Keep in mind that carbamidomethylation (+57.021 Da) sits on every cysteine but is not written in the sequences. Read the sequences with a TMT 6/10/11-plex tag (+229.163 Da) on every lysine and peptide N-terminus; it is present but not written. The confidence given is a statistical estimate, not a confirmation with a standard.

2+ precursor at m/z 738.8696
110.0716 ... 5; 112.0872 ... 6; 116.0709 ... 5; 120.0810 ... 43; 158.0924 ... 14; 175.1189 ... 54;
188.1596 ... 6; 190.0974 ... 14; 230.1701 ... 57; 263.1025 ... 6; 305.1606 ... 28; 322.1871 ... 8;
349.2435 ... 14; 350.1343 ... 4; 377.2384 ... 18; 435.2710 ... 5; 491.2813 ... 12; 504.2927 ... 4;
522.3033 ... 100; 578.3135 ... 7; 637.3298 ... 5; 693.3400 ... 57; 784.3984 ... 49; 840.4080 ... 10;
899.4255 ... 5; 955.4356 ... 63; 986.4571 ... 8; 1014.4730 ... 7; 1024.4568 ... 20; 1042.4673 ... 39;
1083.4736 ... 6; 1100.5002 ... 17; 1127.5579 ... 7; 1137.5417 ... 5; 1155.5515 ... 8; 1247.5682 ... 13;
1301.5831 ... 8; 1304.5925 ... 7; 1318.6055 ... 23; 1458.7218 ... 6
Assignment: FNSDFDSIFR
Reliability: 0.99
Theoretical neutral mass: 1475.7248 Da; Cleavages seen: 9 of 9; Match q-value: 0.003; Taxon: Staphylococcus aureus; Neutral mass: 1475.725 Da; Peptide ends: one end was not made by the enzyme; Order not fixed by the main ion series: none
What each peak is: 175.12 is y1 | 322.19 is y2 | 435.27 is y3 | 522.30 is y4 | 637.33 is y5 | 784.40 is y6 | 899.43 is y7 | 986.46 is y8 | 1100.50 is y9 | 377.24 is b1 | 491.28 is b2 | 578.31 is b3 | 693.34 is b4 | 840.41 is b5 | 955.44 is b6 | 1042.47 is b7 | 1155.55 is b8 | 158.09 is y1-NH3 | 305.16 is y2-NH3 | 504.29 is y4-H2O | 1083.47 is y9-NH3 | 1024.46 is b7-H2O | 1137.54 is b8-H2O | 349.24 is a1 | 1014.47 is a7 | 1127.56 is a8 | 263.10 is int DF | 350.13 is int SDF | 112.09 is imm R-NH3 | 120.08 is imm F | 230.17 is tag ion

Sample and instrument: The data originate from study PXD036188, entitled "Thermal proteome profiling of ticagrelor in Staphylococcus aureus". Sample species: Staphylococcus aureus. Sample details: tmt mix: ticagrelor doses and temperatures (2D thermal proteome profiling). Enzymatic digestion was performed using trypsin. Acquisition was done on Q Exactive.